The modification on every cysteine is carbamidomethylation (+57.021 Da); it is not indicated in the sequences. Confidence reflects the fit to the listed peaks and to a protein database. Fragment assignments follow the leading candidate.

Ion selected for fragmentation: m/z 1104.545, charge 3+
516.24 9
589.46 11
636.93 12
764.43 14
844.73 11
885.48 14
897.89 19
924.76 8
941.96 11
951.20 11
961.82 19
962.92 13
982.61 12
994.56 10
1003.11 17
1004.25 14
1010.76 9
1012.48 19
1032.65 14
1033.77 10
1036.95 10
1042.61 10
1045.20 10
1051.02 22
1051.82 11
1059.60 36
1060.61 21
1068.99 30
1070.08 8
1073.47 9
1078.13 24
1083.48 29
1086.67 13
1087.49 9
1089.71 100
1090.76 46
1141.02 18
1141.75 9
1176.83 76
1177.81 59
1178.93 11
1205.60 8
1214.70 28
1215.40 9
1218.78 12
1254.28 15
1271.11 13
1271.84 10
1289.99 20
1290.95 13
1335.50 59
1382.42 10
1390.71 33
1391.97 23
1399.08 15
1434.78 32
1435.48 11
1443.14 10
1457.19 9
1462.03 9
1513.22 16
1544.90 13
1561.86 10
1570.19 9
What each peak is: y9 1089.71, y10 1176.83, y10+i 1177.81, y9+i 1090.76, b19-H2O(2+) 1059.60, y12 1390.71, y19(2+) 1083.48, y11 1289.99, b17(2+) 961.82, b15(2+) 897.89, y20(2+) 1141.02, b18-H2O(2+) 1003.11, y24(2+) 1399.08, b8 885.48, y6 764.43, b9 1032.65, y22(2+) 1271.11, y11+i 1290.95, y26(3+) 994.56, y11-H2O 1271.84, b9+i 1033.77, b5 516.24, y13 1462.03
Candidate peptides:
- DESLAQQLFDFHNM[Oxidation]TGATLSPIDSYLLLR (90%)
Elemental formula: C147H227N37O48S; Calculated monoisotopic mass: 3310.6180 Da; Source protein: homocysteine desulfhydrase (NWMN_0351, A0A0H3KEB2); Protein positions: 210-238; Neutral mass: 3310.613 Da

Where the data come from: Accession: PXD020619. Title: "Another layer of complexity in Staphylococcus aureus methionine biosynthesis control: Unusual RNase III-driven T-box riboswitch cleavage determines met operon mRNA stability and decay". The sample originates from Staphylococcus aureus subsp. aureus str. Newman. Recorded for this sample: strain: Newman; material: cells; medium: chemically defined medium without methionine; treatment: methionine addition after methionine deprivation; dose: 10 mM methionine; time: 60 min after methionine addition; method: Orbitrap Elite, label-free. Cleavage enzyme: trypsin. Peptide fragmentation: CID. Low-resolution MS/MS; allow 0.5 m/z on fragment masses.